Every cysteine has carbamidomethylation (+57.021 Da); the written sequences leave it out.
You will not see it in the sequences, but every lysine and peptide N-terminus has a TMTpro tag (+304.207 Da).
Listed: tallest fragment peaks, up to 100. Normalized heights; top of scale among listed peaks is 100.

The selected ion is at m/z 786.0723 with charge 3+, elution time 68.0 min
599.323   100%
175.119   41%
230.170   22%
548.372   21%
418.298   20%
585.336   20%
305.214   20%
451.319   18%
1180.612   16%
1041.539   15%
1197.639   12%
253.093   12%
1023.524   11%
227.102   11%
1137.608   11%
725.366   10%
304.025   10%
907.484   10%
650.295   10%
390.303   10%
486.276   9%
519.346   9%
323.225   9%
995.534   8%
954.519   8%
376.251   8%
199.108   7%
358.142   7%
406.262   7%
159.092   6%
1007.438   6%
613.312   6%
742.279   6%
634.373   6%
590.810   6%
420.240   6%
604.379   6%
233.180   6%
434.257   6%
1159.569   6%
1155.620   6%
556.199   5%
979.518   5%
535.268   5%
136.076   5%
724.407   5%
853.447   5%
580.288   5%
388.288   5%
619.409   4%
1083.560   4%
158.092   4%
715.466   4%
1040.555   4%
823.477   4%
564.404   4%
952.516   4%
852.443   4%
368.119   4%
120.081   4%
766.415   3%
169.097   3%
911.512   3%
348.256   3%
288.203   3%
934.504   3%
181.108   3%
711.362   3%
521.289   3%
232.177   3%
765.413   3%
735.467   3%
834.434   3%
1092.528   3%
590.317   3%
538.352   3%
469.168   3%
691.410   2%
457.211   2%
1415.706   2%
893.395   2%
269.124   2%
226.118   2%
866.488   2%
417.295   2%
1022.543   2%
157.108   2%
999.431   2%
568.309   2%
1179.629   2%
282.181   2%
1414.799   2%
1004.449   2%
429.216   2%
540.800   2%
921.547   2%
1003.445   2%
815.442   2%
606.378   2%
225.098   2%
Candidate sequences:
* LWSTDHDPEMVRPALER | confident, 99%
Mods: only the fixed ones | Elemental formula: C97[13C]7H163N27[15N]2O31S | Calculated mass: 2355.1966 Da | Share of listed intensity explained: 54% | Protein's organism: Rattus norvegicus | Observed mass: 2355.195 Da | Residues whose order the peaks leave open: T4-D5, H6-D7, P8-E9, M10-R12, P13-E16
What each peak is: 599.323 y_10 2+, 175.119 y_1, 418.298 b_1, 585.336 y_5, 305.214 whole tag, 1180.612 y_10-NH3, 1197.639 y_10, 253.093 internal-DH, 227.102 internal-PE, 725.366 y_12 2+, 907.484 b_5, 390.303 a_1, 486.276 y_8 2+, 954.519 y_8-NH3, 199.108 internal-PE-CO, 358.142 internal-PEM, 159.092 imm W, 613.312 internal-PEMVR, 590.810 y_10-NH3 2+, 604.379 b_2, 1159.569 b_7, 724.407 y_6-NH3, 580.288 b_7 2+, 1083.560 y_9-NH3, 158.092 y_1-NH3, 823.477 y_7-NH3, 368.119 internal-DHD, 169.097 internal-PA, 590.317 y_10-H2O 2+, 469.168 internal-TDHD, 691.410 b_3, 457.211 internal-PEMV, 157.108 y_1-H2O, 568.309 y_5-NH3, 1179.629 y_10-H2O, 282.181 internal-PAL, 225.098 internal-DH-CO

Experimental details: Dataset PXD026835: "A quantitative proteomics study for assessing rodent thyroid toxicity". Sample: Rattus norvegicus. Experimental condition: strain: Wistar (RjHan:WI), male; material: liver; fraction: 2. Peptides were generated by digestion with trypsin. Instrument = Q Exactive HF; fragmentation = HCD.